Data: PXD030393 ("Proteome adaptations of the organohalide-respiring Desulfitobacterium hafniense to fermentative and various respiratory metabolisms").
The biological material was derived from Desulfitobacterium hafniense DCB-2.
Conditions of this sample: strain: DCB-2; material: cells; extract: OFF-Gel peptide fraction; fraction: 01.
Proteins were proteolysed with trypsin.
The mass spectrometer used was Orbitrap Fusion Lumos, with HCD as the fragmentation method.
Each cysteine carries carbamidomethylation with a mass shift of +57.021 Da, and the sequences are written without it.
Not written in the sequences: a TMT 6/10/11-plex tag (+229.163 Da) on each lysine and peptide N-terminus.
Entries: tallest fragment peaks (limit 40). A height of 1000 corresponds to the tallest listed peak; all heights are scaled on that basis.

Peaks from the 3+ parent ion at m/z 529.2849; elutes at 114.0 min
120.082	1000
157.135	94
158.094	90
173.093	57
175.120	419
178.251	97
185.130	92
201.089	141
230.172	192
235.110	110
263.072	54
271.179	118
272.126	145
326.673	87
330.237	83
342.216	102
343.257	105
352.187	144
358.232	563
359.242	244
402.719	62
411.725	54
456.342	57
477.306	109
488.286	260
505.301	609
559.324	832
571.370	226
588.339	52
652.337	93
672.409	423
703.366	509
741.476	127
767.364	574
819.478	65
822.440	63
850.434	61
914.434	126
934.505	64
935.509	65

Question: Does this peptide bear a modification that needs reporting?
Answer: Yes. Modification entry: oxidation on M3.

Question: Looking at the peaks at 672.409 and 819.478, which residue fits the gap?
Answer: The residue matching the gap of 147.069 is phenylalanine (F), residue mass 147.068.

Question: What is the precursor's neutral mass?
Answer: That works out to 1584.833 Da: (m/z − 1.00728) × 3.

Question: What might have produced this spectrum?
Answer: QFM(ox)DFLAEALR (near certain, 99%)

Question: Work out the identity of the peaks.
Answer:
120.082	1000 imm. F
157.135	94 internal LA-CO
158.094	90 y1-NH3
173.093	57 internal AE-CO
175.120	419 y1
178.251	97 n/a
185.130	92 internal LA
201.089	141 internal AE
230.172	192 whole tag
235.110	110 n/a
263.072	54 internal M(ox)D
271.179	118 y2-NH3
272.126	145 internal AEA
326.673	87 n/a
330.237	83 a1
342.216	102 y3-NH3
343.257	105 n/a
352.187	144 n/a
358.232	563 b1
359.242	244 y3
402.719	62 n/a
411.725	54 n/a
456.342	57 n/a
477.306	109 a2
488.286	260 y4
505.301	609 b2
559.324	832 y5
571.370	226 n/a
588.339	52 b3-CH4SO
652.337	93 b3
672.409	423 y6
703.366	509 b4-CH4SO
741.476	127 n/a
767.364	574 b4
819.478	65 y7
822.440	63 n/a
850.434	61 b5-CH4SO
914.434	126 b5
934.505	64 y8
935.509	65 y8 M+1